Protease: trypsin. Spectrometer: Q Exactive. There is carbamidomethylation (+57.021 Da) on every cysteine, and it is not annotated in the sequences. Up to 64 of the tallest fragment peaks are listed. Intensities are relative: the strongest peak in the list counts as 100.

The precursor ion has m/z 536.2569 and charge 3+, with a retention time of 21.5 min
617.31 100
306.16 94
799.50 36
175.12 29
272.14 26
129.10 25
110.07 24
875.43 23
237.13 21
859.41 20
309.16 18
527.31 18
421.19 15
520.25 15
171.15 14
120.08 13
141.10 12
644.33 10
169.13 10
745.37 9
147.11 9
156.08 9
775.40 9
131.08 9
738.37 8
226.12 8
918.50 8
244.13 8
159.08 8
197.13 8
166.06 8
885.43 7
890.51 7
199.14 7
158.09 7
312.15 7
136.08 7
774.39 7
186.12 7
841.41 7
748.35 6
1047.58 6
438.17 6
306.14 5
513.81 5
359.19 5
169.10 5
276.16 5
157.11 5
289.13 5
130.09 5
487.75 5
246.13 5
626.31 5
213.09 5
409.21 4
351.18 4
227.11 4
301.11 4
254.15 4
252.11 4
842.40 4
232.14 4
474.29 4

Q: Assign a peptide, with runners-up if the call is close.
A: GTLDKETNMPVDMR - almost certain, 99%

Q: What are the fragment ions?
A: 131.08 = a(2), 157.11 = y(1)-H2O, 158.09 = y(1)-NH3, 159.08 = b(2), 169.13 = internal-PV-CO, 175.12 = y(1), 197.13 = internal-PV, 244.13 = internal-DK, 254.15 = b(3)-H2O, 289.13 = y(2)-NH3, 306.16 = y(2), 309.16 = y(5)^2, 312.15 = internal-PVD, 359.19 = internal-KET, 421.19 = y(3), 520.25 = y(4), 617.31 = y(5), 626.31 = b(6)-H2O, 644.33 = b(6), 745.37 = b(7), 748.35 = y(6), 841.41 = b(8)-H2O, 859.41 = b(8)

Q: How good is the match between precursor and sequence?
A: The deviation from the calculated m/z of 536.2570 is -0.1 ppm.